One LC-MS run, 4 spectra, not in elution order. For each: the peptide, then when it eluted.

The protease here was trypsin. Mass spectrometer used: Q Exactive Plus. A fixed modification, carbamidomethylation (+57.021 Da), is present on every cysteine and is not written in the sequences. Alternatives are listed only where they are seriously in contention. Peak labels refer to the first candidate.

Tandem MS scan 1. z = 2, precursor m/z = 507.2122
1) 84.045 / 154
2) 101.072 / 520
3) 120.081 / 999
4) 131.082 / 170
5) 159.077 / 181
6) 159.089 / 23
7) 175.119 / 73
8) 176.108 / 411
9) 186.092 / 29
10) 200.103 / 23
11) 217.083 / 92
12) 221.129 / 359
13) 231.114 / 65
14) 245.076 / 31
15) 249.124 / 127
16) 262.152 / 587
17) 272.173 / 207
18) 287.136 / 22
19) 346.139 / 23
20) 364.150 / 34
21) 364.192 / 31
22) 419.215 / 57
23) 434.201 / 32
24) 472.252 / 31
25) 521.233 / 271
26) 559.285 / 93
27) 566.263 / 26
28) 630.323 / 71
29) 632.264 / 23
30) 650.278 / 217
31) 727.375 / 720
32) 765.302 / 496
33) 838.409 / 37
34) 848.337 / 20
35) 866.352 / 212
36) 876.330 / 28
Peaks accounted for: 175.119: y1, 262.152: y2, 434.201: y4, 521.233: y5, 650.278: y6, 765.302: y7, 866.352: y8, 249.124: b2, 364.150: b3, 632.264: y6-H2O, 848.337: y8-H2O, 231.114: b2-H2O, 346.139: b3-H2O, 221.129: a2, 217.083: TD internal, 245.076: DE internal, 84.045: imm E-H2O, 120.081: imm F
Top hit: FTDESGDSR (99%)
RT (min): 22.9

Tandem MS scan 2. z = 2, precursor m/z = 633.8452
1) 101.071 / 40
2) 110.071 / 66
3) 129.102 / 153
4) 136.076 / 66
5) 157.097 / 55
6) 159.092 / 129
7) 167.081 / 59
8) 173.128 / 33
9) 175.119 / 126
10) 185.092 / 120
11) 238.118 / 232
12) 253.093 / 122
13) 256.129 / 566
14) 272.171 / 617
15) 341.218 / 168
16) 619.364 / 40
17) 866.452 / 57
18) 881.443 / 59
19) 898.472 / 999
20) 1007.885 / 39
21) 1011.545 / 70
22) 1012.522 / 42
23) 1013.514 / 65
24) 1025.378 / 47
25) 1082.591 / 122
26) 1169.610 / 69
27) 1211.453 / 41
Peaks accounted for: 175.119: y1, 898.472: y7, 1011.545: y8, 1082.591: y9, 185.092: b2, 256.129: b3, 881.443: y7-NH3, 167.081: b2-H2O, 238.118: b3-H2O, 157.097: a2, 101.071: imm Q
Top hit: PSALPQLQEQR (99%)
RT (min): 66.6

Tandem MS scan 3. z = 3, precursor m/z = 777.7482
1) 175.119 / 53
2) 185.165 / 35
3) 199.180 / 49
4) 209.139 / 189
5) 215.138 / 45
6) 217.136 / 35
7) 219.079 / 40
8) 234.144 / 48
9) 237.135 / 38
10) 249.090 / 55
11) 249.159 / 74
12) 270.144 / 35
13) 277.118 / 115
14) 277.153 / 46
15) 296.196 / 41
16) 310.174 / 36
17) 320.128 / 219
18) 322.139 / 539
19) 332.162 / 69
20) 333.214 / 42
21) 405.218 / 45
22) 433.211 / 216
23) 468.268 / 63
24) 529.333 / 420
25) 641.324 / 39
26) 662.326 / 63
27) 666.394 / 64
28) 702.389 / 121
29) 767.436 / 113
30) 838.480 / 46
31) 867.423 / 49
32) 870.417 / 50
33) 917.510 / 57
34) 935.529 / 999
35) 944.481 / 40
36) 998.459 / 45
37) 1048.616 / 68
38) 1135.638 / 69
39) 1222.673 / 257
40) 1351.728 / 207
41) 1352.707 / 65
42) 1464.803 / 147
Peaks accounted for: 234.144: y2, 333.214: y3, 529.333: y5, 666.394: y6, 767.436: y7, 838.480: y8, 935.529: y9, 468.268: y9 2+, 1048.616: y10, 1135.638: y11, 1222.673: y12, 1351.728: y13, 1464.803: y14, 322.139: b3, 867.423: b8, 917.510: y9-H2O, 215.138: IT internal, 219.079: M(+15.99)A internal, 249.090: TM(+15.99) internal, 249.159: YI-CO internal, 270.144: PAT internal, 277.153: YI internal, 296.196: PVV internal, 320.128: TM(+15.99)A internal, 332.162: M(+15.99)AL internal, 433.211: ITM(+15.99)A internal
Top hit: SAYITM(+15.99)ALLESSLPATHPVVSK (99%)
RT (min): 129.1

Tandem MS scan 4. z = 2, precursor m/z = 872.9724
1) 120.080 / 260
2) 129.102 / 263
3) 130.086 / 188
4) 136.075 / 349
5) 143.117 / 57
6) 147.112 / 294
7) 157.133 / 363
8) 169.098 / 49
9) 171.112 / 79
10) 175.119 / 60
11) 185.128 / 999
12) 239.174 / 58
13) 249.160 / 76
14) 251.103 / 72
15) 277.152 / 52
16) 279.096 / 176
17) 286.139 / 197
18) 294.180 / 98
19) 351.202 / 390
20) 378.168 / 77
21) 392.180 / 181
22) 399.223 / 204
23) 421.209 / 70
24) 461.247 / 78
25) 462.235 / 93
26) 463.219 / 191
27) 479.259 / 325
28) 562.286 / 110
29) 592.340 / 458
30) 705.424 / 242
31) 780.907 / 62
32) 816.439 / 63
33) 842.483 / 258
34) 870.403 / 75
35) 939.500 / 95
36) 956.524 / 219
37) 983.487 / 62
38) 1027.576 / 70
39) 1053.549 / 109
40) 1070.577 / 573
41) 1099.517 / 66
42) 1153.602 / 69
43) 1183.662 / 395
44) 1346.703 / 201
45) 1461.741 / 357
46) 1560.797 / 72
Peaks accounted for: 147.112: y1, 294.180: y2, 351.202: y3, 479.259: y4, 592.340: y5, 705.424: y6, 842.483: y7, 956.524: y8, 1070.577: y9, 1183.662: y10, 1346.703: y11, 1461.741: y12, 1560.797: y13, 780.907: y13 2+, 816.439: y14 2+, 185.128: b2, 399.223: b4, 562.286: b5, 1153.602: b10, 129.102: y1-H2O, 130.086: y1-NH3, 277.152: y2-NH3, 461.247: y4-H2O, 462.235: y4-NH3, 939.500: y8-NH3, 1053.549: y9-NH3, 157.133: a2, 143.117: AV-CO internal, 171.112: AV internal, 251.103: DY-CO internal, 279.096: DY internal, 286.139: AVD internal, 392.180: DYL internal, 120.080: imm F, 136.075: imm Y
Top hit: LAVDYLNNHLLQGFK (99%)
RT (min): 132.0